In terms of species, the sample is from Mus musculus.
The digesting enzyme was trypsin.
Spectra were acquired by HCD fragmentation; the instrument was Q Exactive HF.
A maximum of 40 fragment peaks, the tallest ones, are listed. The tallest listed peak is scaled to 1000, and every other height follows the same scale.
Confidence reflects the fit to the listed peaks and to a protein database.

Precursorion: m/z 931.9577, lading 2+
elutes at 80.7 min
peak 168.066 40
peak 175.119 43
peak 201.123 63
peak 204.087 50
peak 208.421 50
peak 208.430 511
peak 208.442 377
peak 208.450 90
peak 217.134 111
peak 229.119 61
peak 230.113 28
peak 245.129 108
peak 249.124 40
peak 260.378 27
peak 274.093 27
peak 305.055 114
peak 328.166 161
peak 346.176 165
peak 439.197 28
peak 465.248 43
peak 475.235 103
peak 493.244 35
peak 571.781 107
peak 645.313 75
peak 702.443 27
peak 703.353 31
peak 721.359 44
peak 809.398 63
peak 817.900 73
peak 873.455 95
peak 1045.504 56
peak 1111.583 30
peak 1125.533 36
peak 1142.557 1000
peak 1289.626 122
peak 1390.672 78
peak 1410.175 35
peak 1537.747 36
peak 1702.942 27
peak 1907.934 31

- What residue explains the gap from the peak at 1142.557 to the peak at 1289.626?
  The observed gap, 147.069, agrees with the residue mass of phenylalanine (F), 147.068.

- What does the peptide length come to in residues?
  It contains 17 residues.

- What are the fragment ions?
  - y1, 175.12
- a2, 201.12
- int(PF-CO), 217.13
- b2, 229.12
- int(PF), 245.13
- int(FT), 249.12
- int(PFT-H2O), 328.17
- int(PFT), 346.18
- int(PFTF), 493.24
- y11++, 571.78
- y12++, 645.31
- b6-H2O, 703.35
- b6, 721.36
- y15++, 817.90
- y8, 873.46
- y10, 1045.50
- y11-NH3, 1125.53
- y11, 1142.56
- y12, 1289.63
- y13, 1390.67
- y14, 1537.75

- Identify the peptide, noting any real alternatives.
  VEPFTFPGDNTGVNNVR (99%)

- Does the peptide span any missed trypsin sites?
  No missed sites.

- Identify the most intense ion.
  At m/z 1142.557 the ion is y11, which denotes the last 11 residues (PGDNTGVNNVR), charge 1+.

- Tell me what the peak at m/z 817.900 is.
  The peak at m/z 817.900 is assigned to y15++, which represents the last 15 residues (PFTFPGDNTGVNNVR), charge 2+.

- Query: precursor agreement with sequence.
  A theoretical m/z of 931.9552 puts the error at +2.7 ppm.